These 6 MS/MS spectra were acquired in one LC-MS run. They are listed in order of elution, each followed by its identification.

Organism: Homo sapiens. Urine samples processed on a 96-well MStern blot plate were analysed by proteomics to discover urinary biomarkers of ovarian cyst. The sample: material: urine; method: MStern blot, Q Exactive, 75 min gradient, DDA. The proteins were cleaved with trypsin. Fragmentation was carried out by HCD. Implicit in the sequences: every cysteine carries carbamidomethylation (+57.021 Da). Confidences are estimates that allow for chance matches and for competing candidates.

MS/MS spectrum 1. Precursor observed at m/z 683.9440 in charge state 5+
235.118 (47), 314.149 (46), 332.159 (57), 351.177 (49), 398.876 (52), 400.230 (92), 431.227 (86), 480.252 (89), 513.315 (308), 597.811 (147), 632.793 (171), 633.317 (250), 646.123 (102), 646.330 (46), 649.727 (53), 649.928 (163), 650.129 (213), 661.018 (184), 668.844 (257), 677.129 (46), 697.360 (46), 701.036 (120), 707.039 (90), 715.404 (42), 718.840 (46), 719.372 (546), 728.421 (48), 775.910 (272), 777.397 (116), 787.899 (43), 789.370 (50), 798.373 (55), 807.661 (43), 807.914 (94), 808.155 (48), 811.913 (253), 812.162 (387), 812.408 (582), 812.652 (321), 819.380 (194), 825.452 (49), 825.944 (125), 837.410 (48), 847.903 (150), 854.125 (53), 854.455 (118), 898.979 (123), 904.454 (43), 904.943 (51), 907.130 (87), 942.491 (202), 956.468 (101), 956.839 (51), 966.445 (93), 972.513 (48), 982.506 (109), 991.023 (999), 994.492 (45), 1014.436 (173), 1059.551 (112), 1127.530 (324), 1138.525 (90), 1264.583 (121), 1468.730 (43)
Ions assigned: 314.149 int(PSF-H2O); 332.159 int(PSF); 398.876 y9+++; 400.230 y3; 431.227 int(PSFV); 513.315 y4; 597.811 y9++; 649.727 y29^5; 649.928 y29^5 isotope; 650.129 y29^5 2nd isotope; 661.018 y17+++; 668.844 y11++; 719.372 y12++; 775.910 y13++; 825.452 y14++; 898.979 y15++; 907.130 y24+++; 942.491 y16++; 982.506 y17-NH3++; 991.023 y17++; 1059.551 y18++
Ranking:
* GNPGSHFCGGTLIHPSFVLTAAHCLRDIPQR, 0.90
Calculated mass: 3414.6826 Da | Order not shown by the fragments: G1-N2, P3-F7, C8-I13, H23-D27, P29-R31

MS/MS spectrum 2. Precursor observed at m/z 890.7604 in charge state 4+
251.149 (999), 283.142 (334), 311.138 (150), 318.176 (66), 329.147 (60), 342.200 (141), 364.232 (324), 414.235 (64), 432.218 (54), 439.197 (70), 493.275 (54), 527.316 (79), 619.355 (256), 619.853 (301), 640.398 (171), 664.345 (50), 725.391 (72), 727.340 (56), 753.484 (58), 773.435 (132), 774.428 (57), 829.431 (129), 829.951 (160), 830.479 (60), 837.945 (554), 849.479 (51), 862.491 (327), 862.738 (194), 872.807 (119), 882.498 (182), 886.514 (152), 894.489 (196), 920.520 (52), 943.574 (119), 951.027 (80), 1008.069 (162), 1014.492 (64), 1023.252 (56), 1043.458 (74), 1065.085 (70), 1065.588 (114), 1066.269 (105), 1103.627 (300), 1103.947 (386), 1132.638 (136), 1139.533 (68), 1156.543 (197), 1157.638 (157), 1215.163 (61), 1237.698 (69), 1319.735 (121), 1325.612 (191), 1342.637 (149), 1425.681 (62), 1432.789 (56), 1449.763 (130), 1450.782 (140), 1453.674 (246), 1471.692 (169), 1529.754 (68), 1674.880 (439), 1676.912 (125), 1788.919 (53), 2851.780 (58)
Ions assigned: 251.149 b2; 318.176 y3; 342.200 int(DLL); 364.232 b3; 414.235 int(LGKD); 432.218 y4; 493.275 b4; 619.355 y10++; 619.853 y10++ isotope; 664.345 b6; 725.391 y12++; 773.435 b14++; 774.428 b7-H2O; 829.431 y14-NH3++; 837.945 y14++; 886.514 b16++; 894.489 y15++; 951.027 y16++; 1065.085 y18++; 1065.588 y18++ isotope; 1103.627 y29+++; 1132.638 b10; 1157.638 y20++; 1237.698 y10; 1449.763 y12; 1674.880 y14
Ranking:
* LHLEGNKLQVLGKDLLLPQPDLRYLFLNGNK via the M+1 peak, 0.90
Calculated mass: 3558.0086 Da | Order not shown by the fragments: L1-H2, G5-N6, K7-V10, G12-K13, P18-Q19, P20-D21, L22-L27, G29-K31
Looks chimeric with: YFESVLDREWQFY/2 at m/z 891.41, with 311.138 b2; 329.147 y2; 1043.458 y7; 1139.533 b9; 1156.543 y8; 1325.612 b10; 1342.637 y10; 1453.674 b11

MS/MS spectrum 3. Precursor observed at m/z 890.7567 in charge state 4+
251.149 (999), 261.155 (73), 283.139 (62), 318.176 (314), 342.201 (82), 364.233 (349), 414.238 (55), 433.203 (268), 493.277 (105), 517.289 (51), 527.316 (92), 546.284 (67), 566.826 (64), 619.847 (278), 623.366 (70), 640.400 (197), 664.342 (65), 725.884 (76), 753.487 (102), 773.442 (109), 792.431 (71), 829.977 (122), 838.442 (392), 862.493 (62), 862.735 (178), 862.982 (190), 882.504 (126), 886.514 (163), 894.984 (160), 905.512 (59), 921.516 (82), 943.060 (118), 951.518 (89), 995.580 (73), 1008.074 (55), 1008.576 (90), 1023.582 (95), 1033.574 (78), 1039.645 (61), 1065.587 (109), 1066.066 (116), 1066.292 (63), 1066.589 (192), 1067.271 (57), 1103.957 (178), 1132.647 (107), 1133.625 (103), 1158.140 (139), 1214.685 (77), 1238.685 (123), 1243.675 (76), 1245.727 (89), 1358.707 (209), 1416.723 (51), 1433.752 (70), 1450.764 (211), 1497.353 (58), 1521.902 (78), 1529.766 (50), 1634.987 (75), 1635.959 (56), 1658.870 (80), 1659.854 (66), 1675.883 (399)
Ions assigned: 251.149 b2; 261.155 y2; 318.176 y3; 342.201 int(DLL); 364.233 b3; 433.203 y4; 493.277 b4; 517.289 b9++; 546.284 y5; 566.826 b10++; 619.847 y10++; 623.366 b11++; 664.342 b6; 725.884 y12++; 773.442 b14++; 792.431 b7; 829.977 b15++; 838.442 y14++; 886.514 b16++; 894.984 y15++; 905.512 b8; 943.060 b17++; 951.518 y16++; 1008.074 y17++; 1008.576 y17++ isotope; 1033.574 b9; 1065.587 y18++; 1103.957 y29+++; 1132.647 b10; 1158.140 y20++; 1214.685 y21++; 1238.685 y10; 1245.727 b11; 1433.752 y12-NH3; 1450.764 y12; 1497.353 y26-NH3++; 1658.870 y14-NH3; 1675.883 y14
Ranking:
* LHLEGNKLQVLGKDLLLPQPDLRYLFLN[Deamidated]GNK, 0.99
Calculated mass: 3558.9926 Da | Order not shown by the fragments: L1-H2, G5-N6, G12-K13, P18-Q19, P20-D21, L22-F26, N30-K31

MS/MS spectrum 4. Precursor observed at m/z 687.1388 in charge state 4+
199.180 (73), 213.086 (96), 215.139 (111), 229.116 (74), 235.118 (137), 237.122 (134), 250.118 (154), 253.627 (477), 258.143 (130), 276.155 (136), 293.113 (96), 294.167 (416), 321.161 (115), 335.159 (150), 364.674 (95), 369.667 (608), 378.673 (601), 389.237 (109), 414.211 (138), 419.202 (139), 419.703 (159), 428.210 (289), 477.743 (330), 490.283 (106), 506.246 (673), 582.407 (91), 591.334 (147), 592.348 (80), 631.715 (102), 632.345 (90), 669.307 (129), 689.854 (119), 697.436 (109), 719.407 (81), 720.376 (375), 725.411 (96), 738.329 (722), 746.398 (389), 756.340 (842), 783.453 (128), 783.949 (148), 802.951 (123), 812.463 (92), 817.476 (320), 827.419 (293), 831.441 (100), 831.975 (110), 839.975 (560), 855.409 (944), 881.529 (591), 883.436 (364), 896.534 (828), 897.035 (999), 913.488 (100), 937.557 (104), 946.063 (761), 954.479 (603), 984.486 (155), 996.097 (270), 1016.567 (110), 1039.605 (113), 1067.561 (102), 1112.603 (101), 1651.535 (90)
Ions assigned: 213.086 int(PD); 215.139 int(TL); 235.118 int(HP); 253.627 b4++; 258.143 y2-H2O; 276.155 y2; 293.113 int(YE); 294.167 b2; 335.159 b5++; 369.667 b6-H2O++; 378.673 b6++; 389.237 y3; 419.202 b7-H2O++; 428.210 b7++; 477.743 b8++; 490.283 y4; 506.246 b4; 591.334 y5; 669.307 b5; 720.376 y6; 725.411 b12++; 738.329 b6-H2O; 756.340 b6; 783.453 y13++; 783.949 y13++ isotope; 817.476 b14++; 827.419 a7; 855.409 b7; 881.529 b15++; 883.436 y7; 896.534 y15++; 897.035 y15++ isotope; 937.557 y16-NH3++; 946.063 y16++; 954.479 b8; 984.486 y8; 1067.561 b9
Ranking:
* RHPDYSVVLLLRLAKTYETTLEK, 0.99
Calculated mass: 2744.5225 Da | Order not shown by the fragments: R1-H2, P3-D4, L11-R12, L13-A14, E22-K23

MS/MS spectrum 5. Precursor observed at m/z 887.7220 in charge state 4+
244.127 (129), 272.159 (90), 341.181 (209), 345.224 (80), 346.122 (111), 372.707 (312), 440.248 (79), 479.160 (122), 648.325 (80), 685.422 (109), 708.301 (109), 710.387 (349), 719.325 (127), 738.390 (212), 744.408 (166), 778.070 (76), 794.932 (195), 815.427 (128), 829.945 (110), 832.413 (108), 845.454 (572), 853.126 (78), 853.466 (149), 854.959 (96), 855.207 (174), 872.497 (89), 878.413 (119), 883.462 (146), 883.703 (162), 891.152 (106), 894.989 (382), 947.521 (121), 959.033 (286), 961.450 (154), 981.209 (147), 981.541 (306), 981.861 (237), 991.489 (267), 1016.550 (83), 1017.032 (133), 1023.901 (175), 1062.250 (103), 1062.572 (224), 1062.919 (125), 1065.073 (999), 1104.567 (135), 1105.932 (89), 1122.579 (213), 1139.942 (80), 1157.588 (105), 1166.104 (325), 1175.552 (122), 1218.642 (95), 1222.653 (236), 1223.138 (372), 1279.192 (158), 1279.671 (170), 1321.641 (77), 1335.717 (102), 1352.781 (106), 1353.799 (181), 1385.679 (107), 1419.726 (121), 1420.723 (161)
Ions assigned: 244.127 int(DK); 272.159 int(TGL); 341.181 int(PDK); 345.224 y3; 346.122 b3-H2O; 372.707 y7++; 440.248 int(PDKV); 479.160 b4; 708.301 b6; 710.387 y19+++; 738.390 y13++; 744.408 y7; 794.932 y14++; 815.427 y22+++; 845.454 y15++; 853.126 y23+++; 853.466 y23+++ isotope; 854.959 y31++++; 855.207 y31++++ isotope; 878.413 b8; 883.462 parent-NH3++++; 894.989 y16++; 947.521 y26+++; 959.033 y17++; 981.209 y27+++; 981.541 y27+++ isotope; 991.489 b9; 1016.550 y18++; 1023.901 y28+++; 1062.250 y29+++; 1065.073 y19++; 1104.567 b10; 1105.932 y30+++; 1122.579 y20++; 1157.588 y21-NH3++; 1166.104 y21++; 1175.552 y10-NH3; 1222.653 y22++; 1279.192 y23++; 1335.717 y24++; 1419.726 b13; 1420.723 b13 isotope
Ranking:
* MTMDKTGLLLLSDPDKVTIGLLFWDGRGEGLR, 0.99
Calculated mass: 3546.8578 Da | Order not shown by the fragments: G7-L8, G20-D25, G26-E29, G30-R32

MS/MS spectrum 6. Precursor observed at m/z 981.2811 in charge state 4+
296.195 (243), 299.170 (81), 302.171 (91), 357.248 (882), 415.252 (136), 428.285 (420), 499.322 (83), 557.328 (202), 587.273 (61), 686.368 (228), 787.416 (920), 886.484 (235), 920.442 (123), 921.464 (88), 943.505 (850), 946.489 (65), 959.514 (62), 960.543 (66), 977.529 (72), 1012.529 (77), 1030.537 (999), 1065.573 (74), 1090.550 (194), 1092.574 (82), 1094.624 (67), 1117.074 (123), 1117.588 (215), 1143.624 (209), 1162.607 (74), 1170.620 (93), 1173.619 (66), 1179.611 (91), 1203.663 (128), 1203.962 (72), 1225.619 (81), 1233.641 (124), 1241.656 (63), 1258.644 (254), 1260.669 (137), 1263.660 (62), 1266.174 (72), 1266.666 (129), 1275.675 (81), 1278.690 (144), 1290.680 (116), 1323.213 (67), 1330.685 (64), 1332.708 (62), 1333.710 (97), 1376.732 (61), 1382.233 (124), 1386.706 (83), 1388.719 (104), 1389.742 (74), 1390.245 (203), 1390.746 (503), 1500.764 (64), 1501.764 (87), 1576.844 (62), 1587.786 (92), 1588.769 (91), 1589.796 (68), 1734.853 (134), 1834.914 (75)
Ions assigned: 296.195 b3-H2O; 299.170 int(LGQ); 302.171 int(SIT); 357.248 y3; 415.252 b4; 428.285 y4; 557.328 y5; 686.368 y6; 787.416 y7; 886.484 y8; 943.505 y9; 946.489 b9-H2O; 1012.529 y10-H2O; 1030.537 y10; 1092.574 b10; 1094.624 b21++; 1117.074 y22++; 1143.624 y11; 1162.607 b11-NH3; 1173.619 y23++; 1179.611 b11; 1258.644 y12; 1260.669 b12-H2O; 1266.174 y25++; 1266.666 y25++ isotope; 1278.690 b12; 1332.708 b26++; 1386.706 y14; 1390.245 b27++; 1390.746 b27++ isotope; 1500.764 y15; 1501.764 y15 isotope; 1576.844 b15; 1587.786 y16; 1734.853 y17
Ranking:
* LSITGTYDLKSVLGQLGITKVFSNGADLSGVTEEAPLK, 0.99
Calculated mass: 3921.0987 Da | Order not shown by the fragments: L1-T4, G5-K10, G14-Q15, G17-V21, G25-A26, P36-K38